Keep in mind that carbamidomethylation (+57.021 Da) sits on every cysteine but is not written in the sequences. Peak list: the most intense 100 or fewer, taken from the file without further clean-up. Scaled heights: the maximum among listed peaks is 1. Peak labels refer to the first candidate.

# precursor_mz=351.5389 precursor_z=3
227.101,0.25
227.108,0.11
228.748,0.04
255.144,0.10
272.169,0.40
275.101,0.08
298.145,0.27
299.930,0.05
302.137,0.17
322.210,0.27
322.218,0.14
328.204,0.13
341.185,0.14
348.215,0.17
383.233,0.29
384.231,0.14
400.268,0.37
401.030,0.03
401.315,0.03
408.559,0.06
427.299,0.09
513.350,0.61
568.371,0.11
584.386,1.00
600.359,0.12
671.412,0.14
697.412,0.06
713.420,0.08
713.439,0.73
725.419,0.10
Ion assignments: 272.169 y2, 400.268 y3, 513.350 y4, 584.386 y5, 713.439 y6, 255.144 y2-NH3, 383.233 y3-NH3, 348.215 y6-H2O²⁺, 227.101 int(PE)
Best hit: ELPEALKPR
Confidence in the match: 0.90
Mods: none; Error: -7.3 ppm; Explained intensity: 63%; Cleavages seen: 5 of 8; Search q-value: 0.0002; Protein match: Small heat shock protein (CCNA_02341, A0A0H3CAF1); Position in protein: 125-133; Neutral mass: 1051.595 Da

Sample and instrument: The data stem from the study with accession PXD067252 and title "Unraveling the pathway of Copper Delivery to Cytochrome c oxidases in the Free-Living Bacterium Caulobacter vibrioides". This sample is of Caulobacter vibrioides NA1000 origin. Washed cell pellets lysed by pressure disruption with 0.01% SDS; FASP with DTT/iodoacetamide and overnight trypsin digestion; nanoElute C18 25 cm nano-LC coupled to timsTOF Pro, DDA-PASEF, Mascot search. The digesting enzyme was trypsin. Analysis was carried out on timsTOF Pro.